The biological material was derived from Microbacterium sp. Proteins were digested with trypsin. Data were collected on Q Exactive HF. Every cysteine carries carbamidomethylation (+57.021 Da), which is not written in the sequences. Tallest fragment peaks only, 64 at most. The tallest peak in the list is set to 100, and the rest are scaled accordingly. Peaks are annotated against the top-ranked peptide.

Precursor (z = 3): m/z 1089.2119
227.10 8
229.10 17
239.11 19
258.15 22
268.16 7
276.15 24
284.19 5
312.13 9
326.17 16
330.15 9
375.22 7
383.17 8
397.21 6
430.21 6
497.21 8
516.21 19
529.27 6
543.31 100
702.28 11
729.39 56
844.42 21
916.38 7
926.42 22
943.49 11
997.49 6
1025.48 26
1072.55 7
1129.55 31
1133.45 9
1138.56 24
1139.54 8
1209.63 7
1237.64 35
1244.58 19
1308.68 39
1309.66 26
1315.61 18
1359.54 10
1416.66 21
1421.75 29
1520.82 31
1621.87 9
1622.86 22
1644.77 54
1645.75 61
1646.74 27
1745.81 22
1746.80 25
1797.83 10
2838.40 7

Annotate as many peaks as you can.
276.15 is y2 | 375.22 is y3 | 543.31 is y5 | 729.39 is y6 | 844.42 is y7 | 943.49 is y8 | 1129.55 is y10 | 1244.58 is y11 | 1315.61 is y12 | 1416.66 is y13 | 1644.77 is y15 | 1745.81 is y16 | 239.11 is b2 | 497.21 is b5 | 926.42 is b9 | 1025.48 is b10 | 1138.56 is b11 | 1237.64 is b12 | 1308.68 is b13 | 1421.75 is b14 | 1520.82 is b15 | 1621.87 is b16 | 258.15 is y2-H2O | 997.49 is a10 | 229.10 is PM internal | 268.16 is PAV internal | 284.19 is LVA internal | 330.15 is TPM internal | 397.21 is PAVE internal | 430.21 is PFGQ internal | 516.21 is PMTAD internal | 1746.80 is y16 isotope

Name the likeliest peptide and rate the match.
THSGNPFGQVLVALVTPMTADGEVDWPAVEK (confidence 0.99)

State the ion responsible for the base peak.
For m/z 543.31, the assignment is y5: the last 5 residues (PAVEK), charge 1+.